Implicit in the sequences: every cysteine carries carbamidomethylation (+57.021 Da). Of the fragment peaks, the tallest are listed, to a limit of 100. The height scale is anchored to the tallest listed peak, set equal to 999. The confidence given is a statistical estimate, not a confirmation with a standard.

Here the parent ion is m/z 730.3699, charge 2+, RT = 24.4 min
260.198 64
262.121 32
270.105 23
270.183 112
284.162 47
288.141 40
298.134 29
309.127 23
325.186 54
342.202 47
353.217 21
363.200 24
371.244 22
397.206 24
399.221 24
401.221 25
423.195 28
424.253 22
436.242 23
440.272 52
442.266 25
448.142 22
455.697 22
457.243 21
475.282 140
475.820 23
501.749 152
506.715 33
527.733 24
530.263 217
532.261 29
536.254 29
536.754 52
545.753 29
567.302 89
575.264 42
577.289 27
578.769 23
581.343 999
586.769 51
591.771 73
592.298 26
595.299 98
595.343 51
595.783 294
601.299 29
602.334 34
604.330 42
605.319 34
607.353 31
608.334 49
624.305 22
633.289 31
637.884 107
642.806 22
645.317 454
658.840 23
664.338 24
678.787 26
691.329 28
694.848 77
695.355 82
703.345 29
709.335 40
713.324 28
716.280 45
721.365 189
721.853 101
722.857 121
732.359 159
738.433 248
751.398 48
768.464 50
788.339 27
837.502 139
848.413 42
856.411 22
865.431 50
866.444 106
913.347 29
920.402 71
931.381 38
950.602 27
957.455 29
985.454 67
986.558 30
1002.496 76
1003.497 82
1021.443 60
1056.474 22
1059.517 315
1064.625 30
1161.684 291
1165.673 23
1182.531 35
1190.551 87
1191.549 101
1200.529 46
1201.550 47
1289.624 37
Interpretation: AVVMGHNFESQLK
Confidence: almost certain
Mods: none
Calculated mass: 1458.7289 Da
Precursor mass error: -2.5 ppm
Explained intensity: 47%
Protein: UDP-N-acetylglucosamine 1-carboxyvinyltransferase (murA, A0ABY0M0L1)
Precursor neutral mass: 1458.725 Da
Annotation:
- 260.198: y2
- 270.183: b3
- 309.127: internal GHN
- 401.221: b4
- 475.282: y4
- 501.749: y8^2+
- 527.733: b10-18^2+
- 530.263: y9^2+
- 536.754: b10^2+
- 567.302: a6
- 577.289: b6-18
- 586.769: y10-18^2+
- 591.771: b11-18^2+
- 595.299: b6
- 595.783: y10^2+
- 604.330: y5
- 645.317: y11^2+
- 691.329: b7-18
- 694.848: y12^2+
- 695.355: y12^2+ M+1
- 709.335: b7
- 721.365: precursor-18^2+
- 721.853: precursor-17^2+
- 751.398: y6
- 848.413: y7-17
- 856.411: b8
- 865.431: y7
- 957.455: a9
- 985.454: b9
- 1002.496: y8
- 1003.497: y8 M+1
- 1059.517: y9
- 1182.531: b11-18
- 1190.551: y10
- 1191.549: y10 M+1
- 1200.529: b11
- 1289.624: y11

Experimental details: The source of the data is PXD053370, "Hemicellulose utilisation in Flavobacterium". Source organism: Flavobacterium sp. F52. Digest: trypsin. Spectra from Orbitrap Fusion.